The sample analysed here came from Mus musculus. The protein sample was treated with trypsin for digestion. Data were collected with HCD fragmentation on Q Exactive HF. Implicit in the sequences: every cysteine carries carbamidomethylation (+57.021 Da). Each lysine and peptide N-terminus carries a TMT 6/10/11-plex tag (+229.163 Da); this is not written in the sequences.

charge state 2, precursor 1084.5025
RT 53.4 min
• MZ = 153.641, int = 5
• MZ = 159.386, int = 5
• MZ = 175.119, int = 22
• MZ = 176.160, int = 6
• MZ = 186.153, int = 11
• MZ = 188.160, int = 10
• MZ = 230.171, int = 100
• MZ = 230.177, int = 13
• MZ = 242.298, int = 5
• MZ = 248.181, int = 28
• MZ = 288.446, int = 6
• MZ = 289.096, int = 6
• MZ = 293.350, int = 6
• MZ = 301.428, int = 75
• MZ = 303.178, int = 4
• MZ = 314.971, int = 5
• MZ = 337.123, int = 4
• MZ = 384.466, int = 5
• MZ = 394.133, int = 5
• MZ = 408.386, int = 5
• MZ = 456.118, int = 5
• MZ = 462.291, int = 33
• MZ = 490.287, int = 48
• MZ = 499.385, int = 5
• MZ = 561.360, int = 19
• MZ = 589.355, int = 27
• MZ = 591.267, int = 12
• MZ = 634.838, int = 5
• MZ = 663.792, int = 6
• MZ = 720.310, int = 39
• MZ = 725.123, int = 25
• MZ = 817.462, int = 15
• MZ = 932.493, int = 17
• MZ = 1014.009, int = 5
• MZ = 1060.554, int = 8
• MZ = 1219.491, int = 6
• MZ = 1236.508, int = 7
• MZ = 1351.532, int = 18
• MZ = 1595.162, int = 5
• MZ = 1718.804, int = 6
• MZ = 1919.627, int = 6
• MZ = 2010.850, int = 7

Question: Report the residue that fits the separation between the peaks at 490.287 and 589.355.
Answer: The difference is 99.068, which corresponds to valine (V), residue mass 99.068.

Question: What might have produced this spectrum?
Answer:
  PYVLDDQLCDECQGAR	99%

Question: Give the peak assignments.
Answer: y1 = 175.119, y3 = 303.178, y5 = 591.267, y6 = 720.310, y10 = 1236.508, y11 = 1351.532, b2 = 490.287, b3 = 589.355, b5 = 817.462, b6 = 932.493, b7 = 1060.554, y10-NH3 = 1219.491, a2 = 462.291, a3 = 561.360, internal CQ = 289.096, cleaved tag = 230.171

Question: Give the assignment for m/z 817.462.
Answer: At m/z 817.462 the ion is b5, which denotes the first 5 residues (PYVLD), charge 1+.

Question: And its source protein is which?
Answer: Cytoplasmic polyadenylation element-binding protein 4 (Cpeb4, Q7TN98), residues 659 to 674.

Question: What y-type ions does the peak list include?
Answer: y1, y3, y5, y6, y10 and y11.